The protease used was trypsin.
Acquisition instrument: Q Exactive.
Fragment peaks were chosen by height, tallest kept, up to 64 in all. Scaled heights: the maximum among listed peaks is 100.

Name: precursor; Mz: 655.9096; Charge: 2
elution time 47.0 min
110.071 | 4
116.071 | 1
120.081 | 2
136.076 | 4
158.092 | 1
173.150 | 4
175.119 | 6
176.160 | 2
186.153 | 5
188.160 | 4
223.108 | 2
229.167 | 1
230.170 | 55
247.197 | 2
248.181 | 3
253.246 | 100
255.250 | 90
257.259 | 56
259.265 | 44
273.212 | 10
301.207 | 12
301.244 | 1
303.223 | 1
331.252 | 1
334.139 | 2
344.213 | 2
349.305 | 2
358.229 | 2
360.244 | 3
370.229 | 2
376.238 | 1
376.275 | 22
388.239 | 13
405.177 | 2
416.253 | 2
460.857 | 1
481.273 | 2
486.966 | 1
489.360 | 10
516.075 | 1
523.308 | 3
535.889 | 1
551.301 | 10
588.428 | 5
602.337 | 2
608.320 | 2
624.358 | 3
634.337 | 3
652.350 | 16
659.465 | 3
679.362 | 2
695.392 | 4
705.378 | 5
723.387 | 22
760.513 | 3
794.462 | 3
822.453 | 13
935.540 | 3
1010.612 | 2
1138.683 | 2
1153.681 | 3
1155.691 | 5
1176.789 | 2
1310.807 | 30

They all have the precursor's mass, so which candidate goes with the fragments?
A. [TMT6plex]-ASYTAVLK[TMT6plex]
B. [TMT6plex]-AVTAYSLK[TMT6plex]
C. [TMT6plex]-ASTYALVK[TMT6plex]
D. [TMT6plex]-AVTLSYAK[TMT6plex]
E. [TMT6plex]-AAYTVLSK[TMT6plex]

Chosen: A ([TMT6plex]-ASYTAVLK[TMT6plex]). b and y ions matched in the spectrum: 13 for A, 7 for B, 9 for C, 4 for D and 4 for E.

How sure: 0.99
What each peak is:
imm. Y	136.076
tag ion	230.170
a1	273.212
b1	301.207
a2	360.244
b2-H2O	370.229
y1	376.275
b2	388.239
y2	489.360
a3	523.308
b3	551.301
y3	588.428
a4	624.358
b4-H2O	634.337
b4	652.350
y4	659.465
a5	695.392
b5-H2O	705.378
b5	723.387
y5	760.513
a6	794.462
b6	822.453
b7	935.540
y7	1010.612
precursor	1310.807